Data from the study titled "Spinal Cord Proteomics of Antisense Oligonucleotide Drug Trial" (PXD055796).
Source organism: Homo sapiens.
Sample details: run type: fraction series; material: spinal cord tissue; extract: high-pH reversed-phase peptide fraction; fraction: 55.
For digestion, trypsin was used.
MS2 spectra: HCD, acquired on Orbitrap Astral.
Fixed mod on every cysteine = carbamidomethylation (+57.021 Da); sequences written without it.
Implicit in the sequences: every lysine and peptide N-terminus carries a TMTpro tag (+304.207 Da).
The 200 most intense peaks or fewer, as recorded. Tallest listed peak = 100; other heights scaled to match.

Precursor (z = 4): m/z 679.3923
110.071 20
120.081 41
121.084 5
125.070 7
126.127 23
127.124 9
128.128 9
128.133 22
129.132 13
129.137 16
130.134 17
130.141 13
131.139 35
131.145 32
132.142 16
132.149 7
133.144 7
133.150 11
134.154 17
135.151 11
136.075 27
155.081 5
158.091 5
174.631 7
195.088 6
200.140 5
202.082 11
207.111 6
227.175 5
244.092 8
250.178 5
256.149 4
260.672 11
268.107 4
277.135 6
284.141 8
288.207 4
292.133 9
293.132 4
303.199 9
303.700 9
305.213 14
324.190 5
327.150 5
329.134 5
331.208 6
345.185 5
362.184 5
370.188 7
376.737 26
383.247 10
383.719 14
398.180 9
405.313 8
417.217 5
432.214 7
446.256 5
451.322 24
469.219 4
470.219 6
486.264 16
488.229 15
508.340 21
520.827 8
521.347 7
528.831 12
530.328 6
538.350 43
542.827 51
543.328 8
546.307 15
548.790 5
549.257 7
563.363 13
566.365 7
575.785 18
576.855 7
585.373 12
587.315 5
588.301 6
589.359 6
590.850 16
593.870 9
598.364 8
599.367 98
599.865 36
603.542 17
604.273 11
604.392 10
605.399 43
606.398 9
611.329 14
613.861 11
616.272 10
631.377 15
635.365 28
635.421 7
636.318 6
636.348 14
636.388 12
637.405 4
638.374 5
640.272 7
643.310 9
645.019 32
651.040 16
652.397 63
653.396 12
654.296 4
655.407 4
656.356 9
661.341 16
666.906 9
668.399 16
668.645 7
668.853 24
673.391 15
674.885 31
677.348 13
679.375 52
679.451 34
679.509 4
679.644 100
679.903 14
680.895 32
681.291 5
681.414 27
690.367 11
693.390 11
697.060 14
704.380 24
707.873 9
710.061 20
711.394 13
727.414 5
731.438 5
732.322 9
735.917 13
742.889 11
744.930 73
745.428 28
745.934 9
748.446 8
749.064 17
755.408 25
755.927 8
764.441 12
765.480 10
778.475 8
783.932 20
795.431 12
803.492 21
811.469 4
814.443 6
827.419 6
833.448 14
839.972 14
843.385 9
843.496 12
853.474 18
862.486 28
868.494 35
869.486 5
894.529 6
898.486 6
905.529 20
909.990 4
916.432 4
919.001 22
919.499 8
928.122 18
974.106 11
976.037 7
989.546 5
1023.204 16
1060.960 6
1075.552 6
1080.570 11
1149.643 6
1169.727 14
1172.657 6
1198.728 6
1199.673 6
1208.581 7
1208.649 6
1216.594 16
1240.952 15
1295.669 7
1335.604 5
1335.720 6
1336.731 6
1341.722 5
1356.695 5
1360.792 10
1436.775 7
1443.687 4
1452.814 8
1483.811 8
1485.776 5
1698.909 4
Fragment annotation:
451.322	y1
538.350	y2
652.397	y3
765.480	y4
383.247	y4^2
613.861	y8^2
542.827	b7^2
599.367	b8^2
1360.792	b9
744.930	b10^2
919.001	b13^2
260.672	y2-18^2
635.365	y3-17
748.446	y4-17
590.850	b8-17^2
735.917	b10-18^2
853.474	b12-17^2
909.990	b13-18^2
674.885	precursor-18^4
905.529	precursor^3
120.081	imm. F
136.075	imm. Y
305.213	cleaved tag
126.127	reporter ion
127.124	reporter ion
128.128	reporter ion
128.133	reporter ion
129.132	reporter ion
129.137	reporter ion
130.134	reporter ion
130.141	reporter ion
131.139	reporter ion
131.145	reporter ion
132.142	reporter ion
132.149	reporter ion
133.144	reporter ion
133.150	reporter ion
134.154	reporter ion
135.151	reporter ion
121.084	imm. F isotope
543.328	b7^2 isotope
599.865	b8^2 isotope
653.396	y3 isotope
745.428	b10^2 isotope
745.934	b10^2 2nd isotope
919.499	b13^2 isotope
First choice: RPVVEQALYQFSNLLNSK (confidence 99%)
Monoisotopic mass: 2713.5412 Da | Precursor mass error: -0.4 ppm | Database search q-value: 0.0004 | Protein's organism: Homo sapiens